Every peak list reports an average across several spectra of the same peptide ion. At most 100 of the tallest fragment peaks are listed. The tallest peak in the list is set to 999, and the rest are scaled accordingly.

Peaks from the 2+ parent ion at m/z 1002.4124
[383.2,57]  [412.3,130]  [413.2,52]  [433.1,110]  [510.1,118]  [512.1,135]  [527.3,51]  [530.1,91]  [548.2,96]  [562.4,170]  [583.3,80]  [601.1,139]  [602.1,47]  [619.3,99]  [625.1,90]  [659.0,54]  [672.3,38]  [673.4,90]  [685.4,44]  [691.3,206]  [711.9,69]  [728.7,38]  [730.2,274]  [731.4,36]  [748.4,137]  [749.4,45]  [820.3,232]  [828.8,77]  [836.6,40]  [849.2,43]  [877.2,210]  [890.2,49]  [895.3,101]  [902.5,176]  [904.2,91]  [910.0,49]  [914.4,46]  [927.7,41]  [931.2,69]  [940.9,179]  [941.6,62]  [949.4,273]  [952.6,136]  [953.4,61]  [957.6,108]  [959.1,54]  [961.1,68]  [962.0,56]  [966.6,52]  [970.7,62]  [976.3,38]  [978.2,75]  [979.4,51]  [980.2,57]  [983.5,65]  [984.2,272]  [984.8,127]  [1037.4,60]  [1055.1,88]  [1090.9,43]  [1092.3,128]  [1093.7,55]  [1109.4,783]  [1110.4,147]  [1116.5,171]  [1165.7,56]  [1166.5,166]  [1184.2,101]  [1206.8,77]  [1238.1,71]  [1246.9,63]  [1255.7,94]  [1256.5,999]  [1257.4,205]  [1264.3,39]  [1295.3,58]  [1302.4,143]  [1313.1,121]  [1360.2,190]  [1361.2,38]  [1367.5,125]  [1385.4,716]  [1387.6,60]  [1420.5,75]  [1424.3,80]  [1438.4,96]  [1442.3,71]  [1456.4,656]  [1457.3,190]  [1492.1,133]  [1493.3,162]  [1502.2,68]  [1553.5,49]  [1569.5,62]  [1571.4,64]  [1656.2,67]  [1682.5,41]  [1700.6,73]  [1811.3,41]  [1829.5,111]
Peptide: EAFSLAEFC[Carbamidomethyl]EEEEEER
Assignment confidence: 99%
Other candidates: n/a
Modified residues: carbamidomethylation on C9
Calculated monoisotopic mass: 2002.8102 Da
Intensity explained: 48%
Order not shown by the fragments: E1-A2, S4-L5, E15-R16
Marked peaks: 433.1 [y3]; 548.2 [b5]; 562.4 [y4]; 619.3 [b6]; 691.3 [y5]; 748.4 [b7]; 749.4 [b7 isotope]; 820.3 [y6]; 828.8 [y13++]; 895.3 [b8]; 902.5 [y14++]; 949.4 [y7]; 1037.4 [b9-H2O]; 1092.3 [y8-NH3]; 1109.4 [y8]; 1110.4 [y8 isotope]; 1166.5 [b10-H2O]; 1256.5 [y9]; 1257.4 [y9 isotope]; 1367.5 [y10-H2O]; 1385.4 [y10]; 1456.4 [y11]; 1457.3 [y11 isotope]; 1700.6 [b14]

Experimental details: The sample is from Rattus norvegicus. The fragmentation method was CID. Fragments were measured at unit resolution, so match them within 0.5 m/z.